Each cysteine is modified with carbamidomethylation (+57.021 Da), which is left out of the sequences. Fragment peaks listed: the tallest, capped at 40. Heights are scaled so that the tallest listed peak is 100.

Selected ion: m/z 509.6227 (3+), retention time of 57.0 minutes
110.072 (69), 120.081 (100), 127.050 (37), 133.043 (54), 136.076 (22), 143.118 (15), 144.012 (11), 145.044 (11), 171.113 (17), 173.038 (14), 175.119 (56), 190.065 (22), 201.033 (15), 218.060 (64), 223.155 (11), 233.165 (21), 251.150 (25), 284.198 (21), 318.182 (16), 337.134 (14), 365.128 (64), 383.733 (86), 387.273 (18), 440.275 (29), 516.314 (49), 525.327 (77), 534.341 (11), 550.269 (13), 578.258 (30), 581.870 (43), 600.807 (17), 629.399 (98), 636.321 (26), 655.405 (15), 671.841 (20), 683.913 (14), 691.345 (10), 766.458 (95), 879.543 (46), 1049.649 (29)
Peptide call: CGFLGLLHLEIVR, near certain, 99%
Mods: only the fixed ones
Calculated monoisotopic mass: 1525.8439 Da
Precursor error: +1.5 ppm
Bond coverage: 10 of 12
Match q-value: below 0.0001
Precursor neutral mass: 1525.846 Da
Order taken from the database: G5-L6, I11-V12
Assignments:
mz,ion
175.119,y1
387.273,y3
516.314,y4
629.399,y5
766.458,y6
383.733,y6²⁺
879.543,y7
440.275,y7²⁺
1049.649,y9
525.327,y9²⁺
581.870,y10²⁺
655.405,y11²⁺
683.913,y12²⁺
218.060,b2
365.128,b3
133.043,a1
190.065,a2
337.134,a3
143.118,LG-CO internal
171.113,LG internal
223.155,LH-CO internal
251.150,LH internal
284.198,LGL internal
318.182,GFL internal
110.072,imm(H)
120.081,imm(F)

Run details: The analysed material came from Frankia alni ACN14a. Sample details: strain: ACN14a. Proteolysis: trypsin. Recorded on Q Exactive.